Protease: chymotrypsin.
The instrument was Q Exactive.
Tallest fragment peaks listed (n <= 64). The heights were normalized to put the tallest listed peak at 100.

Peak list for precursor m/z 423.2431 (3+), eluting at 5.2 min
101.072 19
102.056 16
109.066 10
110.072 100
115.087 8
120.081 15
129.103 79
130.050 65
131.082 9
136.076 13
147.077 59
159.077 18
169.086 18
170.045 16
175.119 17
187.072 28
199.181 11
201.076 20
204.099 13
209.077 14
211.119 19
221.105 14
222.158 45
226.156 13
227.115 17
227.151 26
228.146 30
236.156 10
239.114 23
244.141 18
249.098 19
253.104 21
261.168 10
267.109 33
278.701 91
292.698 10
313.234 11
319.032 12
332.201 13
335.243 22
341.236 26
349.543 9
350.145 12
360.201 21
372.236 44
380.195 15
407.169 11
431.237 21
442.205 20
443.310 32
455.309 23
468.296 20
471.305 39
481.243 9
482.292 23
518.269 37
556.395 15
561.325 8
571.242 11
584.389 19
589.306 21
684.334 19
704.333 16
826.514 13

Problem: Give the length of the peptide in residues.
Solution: It contains 11 residues.

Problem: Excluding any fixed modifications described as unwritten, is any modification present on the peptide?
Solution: No reportable modification.

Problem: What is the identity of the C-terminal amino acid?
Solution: Residue: glutamine (Q).

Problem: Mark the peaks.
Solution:
110.072,immonium H
130.050,y1-NH3+
147.077,y1+
372.236,b3+
471.305,b4+
443.310,a4+
187.072,y2-NH3+
227.151,b4-H2O++
482.292,b8++
442.205,y4+
684.334,y6+
101.072,immonium Q
584.389,b5+
244.141,b2+
227.115,b2-NH3+
102.056,immonium E
380.195,internal IEH
556.395,a5+
826.514,b7+
204.099,y2+
571.242,y5+
236.156,b4++
292.698,b5++
481.243,internal IEHT
561.325,b10++

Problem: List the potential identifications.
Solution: SRKVIIEHTGQ
Est. probability: 0.99

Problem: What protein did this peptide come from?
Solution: DNA-directed RNA polymerase subunit beta' (rpoC, A0A0K2G9J9), residues 1051 to 1061.

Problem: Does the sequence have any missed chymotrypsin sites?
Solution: No site was missed.

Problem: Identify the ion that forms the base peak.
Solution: m/z 110.072 corresponds to immonium H, i.e. the immonium ion of histidine.